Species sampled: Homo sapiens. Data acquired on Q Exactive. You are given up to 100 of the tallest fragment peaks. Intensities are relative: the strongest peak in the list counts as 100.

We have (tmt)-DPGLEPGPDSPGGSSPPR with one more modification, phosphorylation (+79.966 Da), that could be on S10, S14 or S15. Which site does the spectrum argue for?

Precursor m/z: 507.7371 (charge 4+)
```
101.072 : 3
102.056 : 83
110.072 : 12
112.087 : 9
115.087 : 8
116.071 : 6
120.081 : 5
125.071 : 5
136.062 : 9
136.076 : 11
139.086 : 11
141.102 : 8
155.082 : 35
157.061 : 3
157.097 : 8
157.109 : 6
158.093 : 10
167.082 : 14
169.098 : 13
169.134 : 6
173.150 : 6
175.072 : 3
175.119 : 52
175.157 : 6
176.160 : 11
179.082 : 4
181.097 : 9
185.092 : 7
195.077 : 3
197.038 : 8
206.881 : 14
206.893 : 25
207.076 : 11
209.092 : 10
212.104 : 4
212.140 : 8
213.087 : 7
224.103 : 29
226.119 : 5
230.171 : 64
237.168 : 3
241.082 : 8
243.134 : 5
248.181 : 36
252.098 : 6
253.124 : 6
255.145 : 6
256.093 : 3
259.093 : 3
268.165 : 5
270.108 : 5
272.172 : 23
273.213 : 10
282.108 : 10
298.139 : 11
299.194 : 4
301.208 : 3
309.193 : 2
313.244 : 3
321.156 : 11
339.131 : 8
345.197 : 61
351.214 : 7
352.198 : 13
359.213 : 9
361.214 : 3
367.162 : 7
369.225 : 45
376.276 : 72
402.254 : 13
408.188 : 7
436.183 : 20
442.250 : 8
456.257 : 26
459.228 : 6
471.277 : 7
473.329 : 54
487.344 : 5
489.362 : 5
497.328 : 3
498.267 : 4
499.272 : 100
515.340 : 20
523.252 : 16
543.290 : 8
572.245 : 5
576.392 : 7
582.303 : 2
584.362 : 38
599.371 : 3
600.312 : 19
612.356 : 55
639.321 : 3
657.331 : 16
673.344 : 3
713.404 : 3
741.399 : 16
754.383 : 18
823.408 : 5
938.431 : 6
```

Modified at S10: (tmt)-DPGLEPGPDS(ph)PGGSSPPR. The evidence from y6 at 600.312, y7 at 657.331 and y8 at 754.383 fits S10 and not S14. The site that agrees with y4 at 456.257, y6 at 600.312 and y8 at 754.383 is S10 and not S15.

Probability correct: 99%
Peaks accounted for: 499.272: b3; 102.056: Imm-E; 230.171: tag ion; 345.197: b1; 612.356: b4; 175.119: y1; 369.225: y3; 584.362: a4; 456.257: y4; 272.172: y2; 600.312: y6; 754.383: y8; 741.399: b5; 657.331: y7; 352.198: y3-NH3; 158.093: y1-NH3; 112.087: Imm-R-NH3; 543.290: y5; 442.250: b2; 367.162: internal PGPD; 471.277: a3; 351.214: y3-H2O; 255.145: y2-NH3; 157.109: y1-H2O; 938.431: y10-H3PO4; 270.108: internal GPD; 823.408: y9-H3PO4; 268.165: internal PGL; 212.104: internal PGG; 639.321: y7-H2O; 713.404: a5; 582.303: y6-H2O